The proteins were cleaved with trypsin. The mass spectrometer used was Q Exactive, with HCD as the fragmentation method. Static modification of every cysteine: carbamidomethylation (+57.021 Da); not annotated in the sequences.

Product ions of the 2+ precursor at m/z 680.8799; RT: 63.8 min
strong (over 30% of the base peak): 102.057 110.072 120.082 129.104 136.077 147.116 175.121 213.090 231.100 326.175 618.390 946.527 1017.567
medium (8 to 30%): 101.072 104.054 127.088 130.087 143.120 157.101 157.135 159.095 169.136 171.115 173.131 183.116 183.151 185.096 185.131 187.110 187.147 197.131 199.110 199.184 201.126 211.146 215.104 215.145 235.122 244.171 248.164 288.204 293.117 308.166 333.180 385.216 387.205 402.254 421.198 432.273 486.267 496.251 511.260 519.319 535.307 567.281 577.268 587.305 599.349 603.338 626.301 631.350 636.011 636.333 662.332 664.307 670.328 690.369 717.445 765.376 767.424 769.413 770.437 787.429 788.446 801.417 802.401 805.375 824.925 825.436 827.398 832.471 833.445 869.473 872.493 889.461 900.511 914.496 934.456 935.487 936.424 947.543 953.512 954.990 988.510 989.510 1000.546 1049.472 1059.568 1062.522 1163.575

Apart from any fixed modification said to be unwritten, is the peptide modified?
None.

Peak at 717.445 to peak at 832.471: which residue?
Gap of 115.026 observed, consistent with residue mass 115.027 for aspartate (D).

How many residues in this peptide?
Length: 13 residues.

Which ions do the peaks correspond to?
y1 at 147.116; y2 at 248.164; y5 at 519.319; y6 at 618.390; y7 at 717.445; y8 at 832.471; y9 at 946.527; y10 at 1017.567; b2 at 231.100; y1-H2O at 129.104; y1-NH3 at 130.087; y10-NH3 at 1000.546; b2-H2O at 213.090; b3-H2O at 326.175; b5-H2O at 511.260; a1 at 102.057

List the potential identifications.
ETIANDVVSLATK (confidence 99%)

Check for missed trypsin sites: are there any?
No.

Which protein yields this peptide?
Dihydrolipoyllysine-residue acetyltransferase component of pyruvate dehydrogenase complex, mitochondrial (DLAT, P10515), residues 535 to 547.

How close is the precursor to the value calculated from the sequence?
From the calculated m/z, 680.8696, an error of +15.2 ppm follows.